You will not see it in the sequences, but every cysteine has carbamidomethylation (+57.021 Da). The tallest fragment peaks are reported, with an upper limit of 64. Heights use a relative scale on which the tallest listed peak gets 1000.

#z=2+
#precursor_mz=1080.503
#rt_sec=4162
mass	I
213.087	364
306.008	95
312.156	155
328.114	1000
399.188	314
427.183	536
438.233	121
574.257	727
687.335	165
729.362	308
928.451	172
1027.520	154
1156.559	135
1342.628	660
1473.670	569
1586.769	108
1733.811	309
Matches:
1. DPDVFIMGEEVAQYQGAYK, 99%
Modified residues: none; Chemical formula: C97H142N22O32S; Explained intensity: 98%; Cleavages seen: 11 of 18; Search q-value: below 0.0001; Source protein: Pyruvate dehydrogenase E1 component subunit beta (pdhB, Q57D11); Taxon: Brucella abortus; Order taken from the database: D1-P2, G8-E9, A12-Q13, Y14-Q15, G16-K19
Annotated peaks:
m/z 328.11: b3
m/z 574.26: b5
m/z 1342.63: y12
m/z 1473.67: y13
m/z 427.18: b4
m/z 213.09: b2
m/z 399.19: a4
m/z 1733.81: y15
m/z 729.36: y6
m/z 928.45: y8
m/z 687.34: b6
m/z 312.16: internal PDV
m/z 1027.52: y9
m/z 1156.56: y10
m/z 438.23: y4
m/z 1586.77: y14

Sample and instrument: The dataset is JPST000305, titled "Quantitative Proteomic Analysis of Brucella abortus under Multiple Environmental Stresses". This sample is of Brucella abortus origin. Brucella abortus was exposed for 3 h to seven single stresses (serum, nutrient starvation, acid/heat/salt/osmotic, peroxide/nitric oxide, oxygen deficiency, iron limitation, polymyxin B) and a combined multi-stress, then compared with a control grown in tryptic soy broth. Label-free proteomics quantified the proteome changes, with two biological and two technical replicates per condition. The proteins had been digested by trypsin. Tandem mass spectra were obtained on Q Exactive.